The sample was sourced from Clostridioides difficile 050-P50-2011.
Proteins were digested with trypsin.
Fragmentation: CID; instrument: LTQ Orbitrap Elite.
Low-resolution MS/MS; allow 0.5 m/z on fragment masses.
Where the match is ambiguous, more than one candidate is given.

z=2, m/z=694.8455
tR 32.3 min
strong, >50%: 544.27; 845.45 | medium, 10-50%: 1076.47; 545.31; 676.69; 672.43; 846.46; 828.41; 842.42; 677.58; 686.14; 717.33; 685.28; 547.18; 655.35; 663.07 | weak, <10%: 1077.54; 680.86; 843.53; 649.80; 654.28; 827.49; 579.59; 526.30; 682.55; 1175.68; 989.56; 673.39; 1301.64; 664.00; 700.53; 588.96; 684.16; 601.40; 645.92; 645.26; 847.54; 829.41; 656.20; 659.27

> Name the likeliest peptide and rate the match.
{"VNVSM[Oxidation]GLQPGQDK": "99%"}

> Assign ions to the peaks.
* 526.30 = y5-H2O
* 544.27 = y5
* 545.31 = y5 iso1
* 547.18 = b5
* 645.26 = y12++
* 654.28 = y6-H2O
* 655.35 = y6-NH3
* 656.20 = y6-NH3 iso1
* 672.43 = y6
* 673.39 = y6 iso1
* 686.14 = parent-H2O++
* 717.33 = b7
* 827.49 = b8-H2O
* 828.41 = b8-NH3
* 829.41 = b8-NH3 iso1
* 842.42 = y8
* 843.53 = y8 iso1
* 845.45 = b8
* 846.46 = b8 iso1
* 989.56 = y9
* 1076.47 = y10
* 1077.54 = y10 iso1
* 1175.68 = y11

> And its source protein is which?
Iron-dependent hydrogenase (SAMEA1710456_02305, A0AAX3H253), residues 63 to 75; it is shared, with other genes numbering 2.